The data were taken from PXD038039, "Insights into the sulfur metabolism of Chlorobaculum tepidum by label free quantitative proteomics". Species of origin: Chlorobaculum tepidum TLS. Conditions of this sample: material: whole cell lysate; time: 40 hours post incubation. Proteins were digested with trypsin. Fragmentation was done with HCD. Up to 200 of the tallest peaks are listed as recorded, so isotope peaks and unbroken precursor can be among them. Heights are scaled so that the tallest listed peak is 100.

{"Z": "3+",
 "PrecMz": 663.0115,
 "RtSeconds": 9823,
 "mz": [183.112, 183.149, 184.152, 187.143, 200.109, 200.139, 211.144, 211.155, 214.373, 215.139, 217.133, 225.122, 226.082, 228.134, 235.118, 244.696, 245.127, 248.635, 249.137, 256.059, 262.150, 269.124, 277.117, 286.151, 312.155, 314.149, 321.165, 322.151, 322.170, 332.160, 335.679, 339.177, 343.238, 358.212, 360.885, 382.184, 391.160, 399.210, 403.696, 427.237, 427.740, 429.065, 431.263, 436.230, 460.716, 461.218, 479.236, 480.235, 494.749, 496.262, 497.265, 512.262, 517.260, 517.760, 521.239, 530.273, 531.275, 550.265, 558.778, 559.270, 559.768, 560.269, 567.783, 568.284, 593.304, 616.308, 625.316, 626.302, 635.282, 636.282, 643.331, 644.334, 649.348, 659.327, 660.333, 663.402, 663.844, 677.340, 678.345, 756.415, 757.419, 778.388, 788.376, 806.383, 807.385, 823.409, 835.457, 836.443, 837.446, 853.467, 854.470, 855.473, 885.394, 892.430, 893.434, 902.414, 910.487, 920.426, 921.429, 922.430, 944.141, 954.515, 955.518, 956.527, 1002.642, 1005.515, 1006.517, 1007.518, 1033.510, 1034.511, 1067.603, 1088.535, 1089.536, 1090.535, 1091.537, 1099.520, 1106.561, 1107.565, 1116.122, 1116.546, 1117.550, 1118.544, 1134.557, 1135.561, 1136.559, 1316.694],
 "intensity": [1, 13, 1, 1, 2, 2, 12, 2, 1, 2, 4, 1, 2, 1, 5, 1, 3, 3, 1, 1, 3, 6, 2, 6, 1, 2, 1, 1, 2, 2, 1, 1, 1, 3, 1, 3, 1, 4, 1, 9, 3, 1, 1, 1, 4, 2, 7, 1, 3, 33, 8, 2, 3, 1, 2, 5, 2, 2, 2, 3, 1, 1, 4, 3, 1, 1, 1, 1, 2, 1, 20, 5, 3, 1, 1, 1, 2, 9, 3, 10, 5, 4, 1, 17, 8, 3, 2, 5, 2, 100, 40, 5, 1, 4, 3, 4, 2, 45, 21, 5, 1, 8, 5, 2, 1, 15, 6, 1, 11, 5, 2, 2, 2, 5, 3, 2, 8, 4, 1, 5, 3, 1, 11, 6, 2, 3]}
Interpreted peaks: y2 (262.150), y3 (399.210), y3²⁺ (200.109), y4 (496.262), y4²⁺ (248.635), y5 (643.331), y5²⁺ (322.170), y6 (756.415), y7 (853.467), y7²⁺ (427.237), y8 (954.515), y9 (1067.603), b2 (286.151), b4 (530.273), b5 (677.340), b5²⁺ (339.177), b6 (806.383), b6²⁺ (403.696), b7 (920.426), b7²⁺ (460.716), b8 (1033.510), b8²⁺ (517.260), b9 (1134.557), b9²⁺ (567.783), b10²⁺ (616.308), y2-NH3 (245.127), y3-NH3 (382.184), y4-NH3 (479.236), y5-H2O (625.316), y5-NH3 (626.302), y7-H2O (835.457), y7-NH3 (836.443), b2-NH3 (269.124), b4-H2O (512.262), b5-H2O (659.327), b6-H2O (788.376), b7-H2O (902.414), b9-H2O (1116.546), b9-H2O²⁺ (558.778), b9-NH3²⁺ (559.270), a5 (649.348), a6 (778.388), a7 (892.430), a8 (1005.515), a9 (1106.561), PL-CO internal (183.149), LT-CO internal (187.143), NL-CO internal (200.139), PL internal (211.144), LT internal (215.139), NL internal (228.134), PH internal (235.118), FE internal (277.117), PHS internal (322.151), PLF internal (358.212), FEN internal (391.160), PFFE internal (521.239), PFFEN internal (635.282), PL-CO internal M+1 (184.152), y4²⁺ M+1 (249.137), y7²⁺ M+1 (427.740), b7²⁺ M+1 (461.218), y4-NH3 M+1 (480.235), y4 M+1 (497.265), b8²⁺ M+1 (517.760), b4 M+1 (531.275), b9-NH3²⁺ M+1 (559.768), b9-NH3²⁺ M+2 (560.269), b9²⁺ M+1 (568.284), PFFEN internal M+1 (636.282), y5 M+1 (644.334), b5 M+1 (678.345), y6 M+1 (757.419), b6 M+1 (807.385), y7-NH3 M+1 (837.446), y7 M+1 (854.470), y7 M+2 (855.473), a7 M+1 (893.434), b7 M+1 (921.429), b7 M+2 (922.430), y8 M+1 (955.518), y8 M+2 (956.527), a8 M+1 (1006.517), a8 M+2 (1007.518), b8 M+1 (1034.511), a9 M+1 (1107.565), b9-H2O M+1 (1117.550), b9-H2O M+2 (1118.544), b9 M+1 (1135.561), b9 M+2 (1136.559)
Interpretation: ERPFFENLTPLFPHSR - 99%
Modifications: none
Precursor error: +0.7 ppm
Bonds covered: 12 of 15
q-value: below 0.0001
From protein: Transcription termination factor Rho (rho, Q8KFQ8)
Species: Chlorobaculum tepidum
Precursor neutral mass: 1986.013 Da
Order not fixed by the main ion series: E1-R2, P3-F4, S15-R16